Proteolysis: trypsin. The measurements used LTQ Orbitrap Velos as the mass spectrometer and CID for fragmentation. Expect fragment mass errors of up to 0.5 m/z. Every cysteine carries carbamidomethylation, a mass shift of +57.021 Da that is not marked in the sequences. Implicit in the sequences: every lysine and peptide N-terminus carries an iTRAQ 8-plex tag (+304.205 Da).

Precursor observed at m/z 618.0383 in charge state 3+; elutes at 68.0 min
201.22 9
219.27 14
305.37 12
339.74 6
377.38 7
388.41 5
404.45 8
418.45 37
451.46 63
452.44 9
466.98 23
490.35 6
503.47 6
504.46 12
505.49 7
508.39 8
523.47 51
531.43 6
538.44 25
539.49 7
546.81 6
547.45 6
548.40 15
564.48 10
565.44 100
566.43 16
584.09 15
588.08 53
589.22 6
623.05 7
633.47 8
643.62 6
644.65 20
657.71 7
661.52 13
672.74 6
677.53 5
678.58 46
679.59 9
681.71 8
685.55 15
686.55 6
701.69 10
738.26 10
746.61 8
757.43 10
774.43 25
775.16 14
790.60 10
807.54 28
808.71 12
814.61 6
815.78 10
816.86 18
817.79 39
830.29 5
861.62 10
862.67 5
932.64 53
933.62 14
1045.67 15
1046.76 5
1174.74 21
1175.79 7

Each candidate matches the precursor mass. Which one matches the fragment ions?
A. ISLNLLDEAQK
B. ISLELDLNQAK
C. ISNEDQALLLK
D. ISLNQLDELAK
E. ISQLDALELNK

E
Match counts for b and y ions: 4 for A, 3 for B, 9 for C, 3 for D and 14 for E.

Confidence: high
Annotated peaks:
* 339.74 = y3++
* 404.45 = y4++
* 418.45 = b1+
* 451.46 = y1+
* 452.44 = y1+ 13C
* 466.98 = b6++
* 523.47 = b7++
* 547.45 = y2-H2O+
* 548.40 = y2-NH3+
* 565.44 = y2+
* 566.43 = y2+ 13C
* 588.08 = b8++
* 633.47 = b3+
* 644.65 = b9++
* 661.52 = y3-NH3+
* 678.58 = y3+
* 679.59 = y3+ 13C
* 701.69 = b10++
* 746.61 = b4+
* 790.60 = y4-NH3+
* 807.54 = y4+
* 808.71 = y4+ 13C
* 861.62 = b5+
* 862.67 = b5+ 13C
* 932.64 = b6+
* 933.62 = b6+ 13C
* 1045.67 = b7+
* 1046.76 = b7+ 13C
* 1174.74 = b8+
* 1175.79 = b8+ 13C